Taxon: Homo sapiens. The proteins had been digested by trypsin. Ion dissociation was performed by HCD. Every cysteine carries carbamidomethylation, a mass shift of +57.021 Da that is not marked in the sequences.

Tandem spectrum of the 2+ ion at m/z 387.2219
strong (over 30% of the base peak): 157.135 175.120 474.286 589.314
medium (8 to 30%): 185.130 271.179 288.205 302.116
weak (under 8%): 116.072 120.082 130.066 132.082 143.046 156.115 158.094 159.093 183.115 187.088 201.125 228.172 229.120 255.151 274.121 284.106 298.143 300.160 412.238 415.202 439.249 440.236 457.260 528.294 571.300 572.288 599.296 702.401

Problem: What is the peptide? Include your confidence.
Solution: ALDWLR
Chance of being right: 0.99
Other possibilities: none

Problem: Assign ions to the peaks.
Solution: 157.135: a2, 158.094: y1-NH3, 159.093: immonium W, 175.120: y1, 185.130: b2, 201.125: internal-LD-CO, 229.120: internal-LD, 271.179: y2-NH3, 274.121: internal-DW-CO, 288.205: y2, 300.160: b3, 302.116: internal-DW, 415.202: internal-LDW, 457.260: y3-NH3, 474.286: y3, 571.300: y4-H2O, 572.288: y4-NH3, 589.314: y4, 702.401: y5

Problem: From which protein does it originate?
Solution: Galactosylgalactosylxylosylprotein 3-beta-glucuronosyltransferase 3 (B3GAT3, O94766), residues 164 to 169.

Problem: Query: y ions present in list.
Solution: y1, y2, y3, y4 and y5.